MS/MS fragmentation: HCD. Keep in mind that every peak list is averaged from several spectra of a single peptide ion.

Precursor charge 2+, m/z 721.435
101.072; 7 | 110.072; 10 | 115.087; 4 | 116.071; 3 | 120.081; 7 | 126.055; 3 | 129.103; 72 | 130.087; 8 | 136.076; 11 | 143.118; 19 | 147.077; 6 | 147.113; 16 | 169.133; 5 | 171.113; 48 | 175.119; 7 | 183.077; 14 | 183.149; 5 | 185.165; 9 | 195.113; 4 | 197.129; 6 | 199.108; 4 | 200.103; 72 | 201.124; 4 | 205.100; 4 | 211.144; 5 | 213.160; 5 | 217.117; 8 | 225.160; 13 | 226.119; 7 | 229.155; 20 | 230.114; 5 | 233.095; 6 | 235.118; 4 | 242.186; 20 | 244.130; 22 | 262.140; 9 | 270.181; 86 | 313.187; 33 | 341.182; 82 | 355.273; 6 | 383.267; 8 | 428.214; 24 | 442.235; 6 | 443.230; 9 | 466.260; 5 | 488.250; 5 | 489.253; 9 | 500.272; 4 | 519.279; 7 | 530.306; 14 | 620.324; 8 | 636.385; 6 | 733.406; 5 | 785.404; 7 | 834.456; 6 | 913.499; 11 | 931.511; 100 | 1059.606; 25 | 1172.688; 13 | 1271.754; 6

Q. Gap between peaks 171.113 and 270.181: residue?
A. The match is valine (V): gap 99.068, residue mass 99.068.

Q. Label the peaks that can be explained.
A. 147.113 [y(1)]; 262.140 [y(2)]; 519.279 [y(5)]; 620.324 [y(6)]; 733.406 [y(7)]; 834.456 [y(8)]; 931.511 [y(9)]; 466.260 [y(9)^2]; 1059.606 [y(10)]; 530.306 [y(10)^2]; 1172.688 [y(11)]; 1271.754 [y(12)]; 636.385 [y(12)^2]; 171.113 [b(2)]; 270.181 [b(3)]; 383.267 [b(4)]; 129.103 [y(1)-H2O]; 130.087 [y(1)-NH3]; 244.130 [y(2)-H2O]; 913.499 [y(9)-H2O]; 143.118 [a(2)]; 242.186 [a(3)]; 355.273 [a(4)]; 185.165 [internal VI-CO]; 199.108 [internal PT]; 201.124 [internal SL]; 213.160 [internal VI]

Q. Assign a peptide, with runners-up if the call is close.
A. AVVIKPTLTGSLDK - confident, 99%